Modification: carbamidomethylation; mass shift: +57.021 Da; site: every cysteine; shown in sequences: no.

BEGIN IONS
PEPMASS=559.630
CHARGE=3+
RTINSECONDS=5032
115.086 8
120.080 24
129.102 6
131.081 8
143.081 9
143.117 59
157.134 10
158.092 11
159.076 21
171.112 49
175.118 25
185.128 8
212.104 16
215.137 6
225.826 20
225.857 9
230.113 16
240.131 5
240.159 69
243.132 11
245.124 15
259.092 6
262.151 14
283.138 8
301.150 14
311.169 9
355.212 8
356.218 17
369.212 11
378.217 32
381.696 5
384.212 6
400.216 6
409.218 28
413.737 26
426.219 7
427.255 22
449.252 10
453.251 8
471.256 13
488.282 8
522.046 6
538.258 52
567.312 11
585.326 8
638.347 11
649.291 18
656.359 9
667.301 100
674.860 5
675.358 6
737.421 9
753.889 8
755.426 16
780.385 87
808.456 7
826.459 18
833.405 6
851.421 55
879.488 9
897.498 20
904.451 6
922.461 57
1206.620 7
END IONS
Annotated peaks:
175.118 y1
409.218 y3
780.385 y6
851.421 y7
426.219 y7²⁺
243.132 b2
585.326 b5
826.459 b7
413.737 b7²⁺
897.498 b8
449.252 b8²⁺
158.092 y1-NH3
833.405 y7-H2O
567.312 b5-H2O
808.456 b7-H2O
879.488 b8-H2O
215.137 a2
120.080 immonium F
Potential peptides:
1) LEDVKLQAFSHSFR (prob. 90%)
Matched intensity: 31%
Backbone bonds with an ion: 6 of 13
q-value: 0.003
Source protein: Isoform 7 of Tumor protein D52 (TPD52, P55327-7)
Protein's organism: Homo sapiens
Observed mass: 1675.868 Da

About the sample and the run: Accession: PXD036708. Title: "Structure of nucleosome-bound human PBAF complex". This one is from Homo sapiens. Sample conditions: strain: Expi293F; material: purified recombinant PBAF complex bound to acetylated nucleosome; treatment: DSS cross-linking with ADP-BeF3. enzyme=trypsin. Fragmentation: HCD; instrument: Q Exactive.